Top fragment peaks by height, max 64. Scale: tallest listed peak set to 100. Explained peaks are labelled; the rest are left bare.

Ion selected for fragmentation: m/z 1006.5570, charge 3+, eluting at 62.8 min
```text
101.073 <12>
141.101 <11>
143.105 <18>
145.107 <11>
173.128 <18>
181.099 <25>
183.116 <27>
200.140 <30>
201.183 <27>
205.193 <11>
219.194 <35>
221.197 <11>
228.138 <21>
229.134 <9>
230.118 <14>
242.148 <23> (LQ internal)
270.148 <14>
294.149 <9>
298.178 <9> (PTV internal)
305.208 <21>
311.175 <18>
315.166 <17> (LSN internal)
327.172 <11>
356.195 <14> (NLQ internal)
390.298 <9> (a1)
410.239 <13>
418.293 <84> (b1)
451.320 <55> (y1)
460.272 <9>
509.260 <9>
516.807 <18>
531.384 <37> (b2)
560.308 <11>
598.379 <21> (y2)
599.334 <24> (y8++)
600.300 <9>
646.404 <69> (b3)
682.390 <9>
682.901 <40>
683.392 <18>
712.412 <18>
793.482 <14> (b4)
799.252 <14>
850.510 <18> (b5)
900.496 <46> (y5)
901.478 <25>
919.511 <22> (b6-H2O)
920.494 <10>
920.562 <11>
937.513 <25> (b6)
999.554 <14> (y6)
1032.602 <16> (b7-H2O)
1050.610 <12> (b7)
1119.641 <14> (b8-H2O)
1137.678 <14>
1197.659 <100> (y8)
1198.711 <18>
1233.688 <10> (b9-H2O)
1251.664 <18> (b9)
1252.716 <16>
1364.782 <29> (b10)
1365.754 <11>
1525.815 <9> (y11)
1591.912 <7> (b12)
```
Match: [+304.2054]-LLDFGSLSNLQVTQPTVGMNFK[+304.2054], firm, 99%
PTMs: an iTRAQ 8-plex tag on the N-terminus and an iTRAQ 8-plex tag on K22
Elemental formula: C122[13C]14H221N33[15N]2O39S
Precursor error: -0.8 ppm
Explained intensity: 54%
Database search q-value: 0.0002
From protein: Small ribosomal subunit protein eS17 (RPS17, P08708)
Location: 108-129
Taxon: Homo sapiens

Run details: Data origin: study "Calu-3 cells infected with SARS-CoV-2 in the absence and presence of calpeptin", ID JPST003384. Source species: Homo sapiens. Experimental condition: strain: Calu-3; material: cells. The protease used was trypsin. For these measurements the instrument was TripleTOF 5600.